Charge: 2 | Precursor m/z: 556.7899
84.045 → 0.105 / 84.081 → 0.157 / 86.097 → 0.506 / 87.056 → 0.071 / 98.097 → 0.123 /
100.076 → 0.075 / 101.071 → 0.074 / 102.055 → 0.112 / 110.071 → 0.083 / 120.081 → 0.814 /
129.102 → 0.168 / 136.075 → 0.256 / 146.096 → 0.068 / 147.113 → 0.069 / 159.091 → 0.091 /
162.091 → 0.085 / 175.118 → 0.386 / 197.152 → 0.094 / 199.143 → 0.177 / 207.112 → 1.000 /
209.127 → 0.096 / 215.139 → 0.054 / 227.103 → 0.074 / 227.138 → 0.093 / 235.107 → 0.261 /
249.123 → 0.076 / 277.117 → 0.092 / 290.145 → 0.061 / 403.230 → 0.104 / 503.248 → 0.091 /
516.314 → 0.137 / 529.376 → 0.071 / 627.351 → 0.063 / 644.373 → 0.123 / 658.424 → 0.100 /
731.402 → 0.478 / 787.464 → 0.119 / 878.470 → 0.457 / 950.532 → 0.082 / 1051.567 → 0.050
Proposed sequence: SFFSQLLDR, probability 99%
PTMs: none
Formula: C51H77N13O15
Bonds covered: 7 of 8
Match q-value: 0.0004
Measured neutral mass: 1111.565 Da
Interpreted peaks:
  175.118 y1
  290.145 y2
  403.230 y3
  516.314 y4
  644.373 y5
  731.402 y6
  878.470 y7
  235.107 b2
  207.112 a2
  84.045 imm. Q-NH3
  86.097 imm. L/I
  101.071 imm. Q
  120.081 imm. F

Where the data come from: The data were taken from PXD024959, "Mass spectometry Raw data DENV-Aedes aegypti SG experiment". Species in the dataset: Aedes aegypti and Dengue virus. DENV2 virions grown in C6/36 cells, sucrose-gradient purified, incubated 1 h at 30 °C with or without salivary gland extract, re-purified, heat inactivated, precipitated, trypsin digested; LC-MS/MS on Orbitrap; Mascot/Scaffold search. The peptides come from proteins digested with trypsin.